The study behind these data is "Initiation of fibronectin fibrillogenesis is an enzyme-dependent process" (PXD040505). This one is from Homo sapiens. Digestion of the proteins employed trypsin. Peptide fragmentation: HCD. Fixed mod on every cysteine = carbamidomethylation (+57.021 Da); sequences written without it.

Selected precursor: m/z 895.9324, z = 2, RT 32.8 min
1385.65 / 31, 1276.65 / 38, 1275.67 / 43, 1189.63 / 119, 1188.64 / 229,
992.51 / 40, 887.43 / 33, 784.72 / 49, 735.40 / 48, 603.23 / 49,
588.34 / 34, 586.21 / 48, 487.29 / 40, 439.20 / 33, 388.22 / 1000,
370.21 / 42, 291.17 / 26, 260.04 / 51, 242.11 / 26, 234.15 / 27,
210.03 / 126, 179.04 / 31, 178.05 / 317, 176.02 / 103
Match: GETGGNSPVQEFTVPGSK (prob. 0.99)
Modified residues: none | Error: +1.1 ppm | Bonds covered: 9 of 17 | Source protein: Fibronectin (FN1, P02751) | Species: Homo sapiens | Precursor neutral mass: 1789.850 Da | Termini: one end was not made by the enzyme | Residues whose order the peaks leave open: G1-N6, P8-V9, Q10-E11, S17-K18
Labelled peaks: y2+ = 234.15, int(PGS) = 242.11, y3+ = 291.17, y4-H2O+ = 370.21, y4+ = 388.22, y5+ = 487.29, b7-NH3+ = 586.21, y6+ = 588.34, b7+ = 603.23, y7+ = 735.40, p-NH3++ = 887.43, y9+ = 992.51, y11+ = 1188.64, y12+ = 1275.67, b14-H2O+ = 1385.65